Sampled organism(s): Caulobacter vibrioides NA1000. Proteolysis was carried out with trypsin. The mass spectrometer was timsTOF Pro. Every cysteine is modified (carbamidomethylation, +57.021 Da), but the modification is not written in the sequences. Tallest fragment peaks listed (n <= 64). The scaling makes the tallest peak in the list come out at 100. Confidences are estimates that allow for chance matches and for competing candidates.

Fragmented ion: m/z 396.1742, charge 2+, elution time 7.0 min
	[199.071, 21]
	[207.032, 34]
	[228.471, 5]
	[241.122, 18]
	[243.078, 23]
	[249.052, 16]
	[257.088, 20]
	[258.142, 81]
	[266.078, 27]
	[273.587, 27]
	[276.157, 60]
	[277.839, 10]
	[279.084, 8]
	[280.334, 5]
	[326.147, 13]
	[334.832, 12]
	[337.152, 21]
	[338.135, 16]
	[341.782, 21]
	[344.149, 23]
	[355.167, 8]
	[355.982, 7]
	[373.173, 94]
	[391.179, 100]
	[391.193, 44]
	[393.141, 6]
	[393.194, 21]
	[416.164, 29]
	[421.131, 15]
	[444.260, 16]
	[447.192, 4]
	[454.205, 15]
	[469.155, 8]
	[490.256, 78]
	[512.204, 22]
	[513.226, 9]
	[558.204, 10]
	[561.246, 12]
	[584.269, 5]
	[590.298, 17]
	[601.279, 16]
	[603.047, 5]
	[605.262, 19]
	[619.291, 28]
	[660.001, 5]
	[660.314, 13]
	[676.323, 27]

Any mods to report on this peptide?
The answer is no.

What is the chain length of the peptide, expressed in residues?
It contains 7 residues.

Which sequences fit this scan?
DGEVDEK - 99%

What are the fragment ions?
y2-H2O (258.142) | y2 (276.157) | int EVD (344.149) | y3-H2O (373.173) | y3 (391.179) | y4 (490.256) | y5-H2O (601.279) | y5 (619.291) | y6 (676.323)

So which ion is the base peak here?
m/z: 391.179 | Ion: y3 | Description: the last 3 residues (DEK), charge 1+

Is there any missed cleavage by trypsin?
There are none.